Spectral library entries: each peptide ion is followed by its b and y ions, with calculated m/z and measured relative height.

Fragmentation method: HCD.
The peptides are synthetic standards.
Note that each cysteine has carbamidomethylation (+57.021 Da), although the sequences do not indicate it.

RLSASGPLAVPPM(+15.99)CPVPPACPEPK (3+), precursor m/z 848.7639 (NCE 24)
147.113	1 [y_1]
244.166	5 [y_2]
335.188	2 [b_7(2+)]
391.730	3 [b_8(2+)]
427.248	10 [b_9(2+)]
428.262	2 [b_4]
448.221	10 [y_8(2+)]
470.261	2 [y_4]
476.782	3 [b_10(2+)]
525.309	1 [b_11(2+)]
546.281	1 [y_10(2+)]
572.315	2 [b_6]
626.297	2 [y_11(2+)]
727.368	1 [b_14(2+)]
748.341	1 [y_13(2+)]
775.895	2 [b_15(2+)]
782.452	2 [b_8]
796.867	100 [y_14(2+)]
798.381	12 [y_7]
825.429	4 [b_16(2+)]
846.401	4 [y_15(2+)]
853.489	13 [b_9]
895.434	20 [y_8]
938.462	1 [y_17(2+)]
952.557	72 [b_10]
1086.542	1 [b_21(2+)]
1091.555	9 [y_10]
1094.534	2 [y_21(2+)]
1251.586	1 [y_11]
1293.698	2 [b_13]
1453.729	2 [b_14]
1495.674	2 [y_13]
1592.727	6 [y_14]
1649.850	2 [b_16]

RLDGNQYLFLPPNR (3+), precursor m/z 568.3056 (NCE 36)
175.119	9 [y_1]
242.137	17 [y_4(2+)]
270.192	4 [b_2]
278.646	7 [b_5(2+)]
342.675	9 [b_6(2+)]
385.219	13 [b_3]
386.215	19 [y_3]
424.206	4 [b_7(2+)]
442.241	6 [b_4]
483.267	100 [y_4]
556.284	14 [b_5]
574.317	1 [y_9(2+)]
596.352	23 [y_5]
684.342	67 [b_6]
743.420	55 [y_6]
847.406	38 [b_7]
856.504	20 [y_7]
960.490	25 [b_8]
1019.567	3 [y_8]
1107.558	10 [b_9]

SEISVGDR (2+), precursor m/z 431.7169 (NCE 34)
175.119	28 [y_1]
217.082	57 [b_2]
290.146	1 [y_2]
347.167	20 [y_3]
417.198	1 [b_4]
446.236	22 [y_4]
533.268	100 [y_5]
646.352	65 [y_6]
775.394	1 [y_7]

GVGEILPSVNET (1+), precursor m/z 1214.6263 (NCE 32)
157.097	4 [b_2]
214.119	6 [b_3]
249.108	2 [y_2]
343.161	24 [b_4]
363.151	8 [y_3]
456.245	25 [b_5]
462.219	4 [y_4]
549.251	2 [y_5]
569.329	9 [b_6]
646.304	100 [y_6]
666.382	2 [b_7]
753.414	2 [b_8]
759.388	21 [y_7]
872.472	1 [y_8]
966.525	1 [b_10]
1095.568	1 [b_11]

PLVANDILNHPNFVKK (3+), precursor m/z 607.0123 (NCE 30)
147.113	19 [y_1]
211.144	76 [b_2]
275.208	15 [y_2]
310.213	19 [b_3]
366.724	3 [y_6(2+)]
374.276	2 [y_3]
381.250	4 [b_4]
435.253	4 [y_7(2+)]
492.275	3 [y_8(2+)]
495.293	2 [b_5]
521.345	2 [y_4]
544.298	6 [b_10(2+)]
548.817	4 [y_9(2+)]
605.359	8 [y_10(2+)]
610.320	9 [b_6]
635.388	2 [y_5]
649.846	2 [b_12(2+)]
662.872	4 [y_11(2+)]
719.894	19 [y_12(2+)]
723.380	12 [b_13(2+)]
732.440	31 [y_6]
755.412	62 [y_13(2+)]
772.915	4 [b_14(2+)]
804.946	100 [y_14(2+)]
861.489	31 [y_15(2+)]
869.499	9 [y_7]
950.531	4 [b_9]
983.542	9 [y_8]
1096.626	10 [y_9]
1324.737	2 [y_11]

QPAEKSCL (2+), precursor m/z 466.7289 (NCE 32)
132.102	38 [y_1]
292.133	35 [y_2]
401.182	100 [b_7(2+)]
402.700	21 [y_7(2+)]
507.260	55 [y_4]
636.302	31 [y_5]
641.325	18 [b_6]
707.339	85 [y_6]
801.356	15 [b_7]

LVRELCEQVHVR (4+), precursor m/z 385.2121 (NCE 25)
175.119	5 [y_1]
185.134	1 [b_3(2+)]
206.127	7 [y_3(2+)]
213.160	2 [b_2]
249.655	1 [b_4(2+)]
255.661	3 [y_4(2+)]
274.187	7 [y_2]
306.197	1 [b_5(2+)]
309.820	1 [y_7(3+)]
319.690	2 [y_5(2+)]
347.515	1 [y_8(3+)]
369.261	1 [b_3]
384.212	3 [y_6(2+)]
411.246	24 [y_3]
422.220	1 [b_10(3+)]
442.563	45 [y_10(3+)]
450.734	1 [b_7(2+)]
464.227	12 [y_7(2+)]
475.586	100 [y_11(3+)]
498.303	9 [b_4]
510.315	13 [y_4]
514.763	1 [b_8(2+)]
520.769	1 [y_8(2+)]
564.298	1 [b_9(2+)]
585.290	1 [y_9(2+)]
611.388	2 [b_5]
638.373	6 [y_5]
663.341	1 [y_10(2+)]
767.416	2 [y_6]
771.418	1 [b_6]
900.461	1 [b_7]
927.447	1 [y_7]
1028.519	1 [b_8]

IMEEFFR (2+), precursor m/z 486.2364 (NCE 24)
175.119	3 [y_1]
245.132	23 [b_2]
322.187	3 [y_2]
364.174	1 [y_5(2+)]
374.174	3 [b_3]
429.694	7 [y_6(2+)]
469.256	9 [y_3]
503.217	1 [b_4]
598.298	17 [y_4]
727.341	100 [y_5]
858.381	44 [y_6]

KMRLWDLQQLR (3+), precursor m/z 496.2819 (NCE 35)
175.119	33 [y_1]
265.168	1 [b_4(2+)]
272.664	1 [y_4(2+)]
288.203	17 [y_2]
329.206	2 [y_5(2+)]
358.207	4 [b_5(2+)]
415.721	23 [b_6(2+)]
416.262	43 [y_3]
472.263	9 [b_7(2+)]
529.328	3 [b_4]
536.292	3 [b_8(2+)]
536.301	3 [y_8(2+)]
544.320	63 [y_4]
600.321	2 [b_9(2+)]
614.352	17 [y_9(2+)]
657.404	34 [y_5]
679.872	100 [y_10(2+)]
715.407	3 [b_5]
772.431	17 [y_6]
830.434	17 [b_6]
943.518	5 [b_7]
958.510	3 [y_7]
1071.577	4 [b_8]